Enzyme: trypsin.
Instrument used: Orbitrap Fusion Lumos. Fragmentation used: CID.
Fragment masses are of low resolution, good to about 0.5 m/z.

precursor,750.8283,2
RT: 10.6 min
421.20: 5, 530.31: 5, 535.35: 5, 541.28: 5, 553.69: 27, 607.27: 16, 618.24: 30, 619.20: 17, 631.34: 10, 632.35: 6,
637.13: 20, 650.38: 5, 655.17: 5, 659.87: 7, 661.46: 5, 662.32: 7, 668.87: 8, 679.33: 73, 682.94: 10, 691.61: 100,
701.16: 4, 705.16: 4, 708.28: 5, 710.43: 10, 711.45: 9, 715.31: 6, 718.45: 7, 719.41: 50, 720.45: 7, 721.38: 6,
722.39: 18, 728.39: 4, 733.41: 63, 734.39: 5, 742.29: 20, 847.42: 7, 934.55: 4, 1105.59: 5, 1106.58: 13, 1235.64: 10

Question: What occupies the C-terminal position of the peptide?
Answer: T = threonine.

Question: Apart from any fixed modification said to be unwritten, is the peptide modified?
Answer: Yes, this peptide has a TMT 6/10/11-plex tag on the N-terminus and oxidation on M10.

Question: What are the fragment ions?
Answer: 655.17 (y_6), 530.31 (b_2 +(tmt)-YH), 631.34 (b_3 +T), 718.45 (b_4 +S), 1105.59 (b_8), 691.61 (b_10 2+ +EM(ox)), 637.13 (y_6-H2O)

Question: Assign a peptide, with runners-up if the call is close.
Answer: (tmt)-YHTSQSGDEM(ox)T - high

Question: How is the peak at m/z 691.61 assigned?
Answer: The annotation at m/z 691.61 is b_10 2+, which stands for the first 10 residues (YHTSQSGDEM), charge 2+.

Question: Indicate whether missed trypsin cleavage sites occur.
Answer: None.

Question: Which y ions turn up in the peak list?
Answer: y6.

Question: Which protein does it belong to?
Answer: Heat shock protein HSP 90-beta (HSP90AB1, P08238), residues 457 to 467.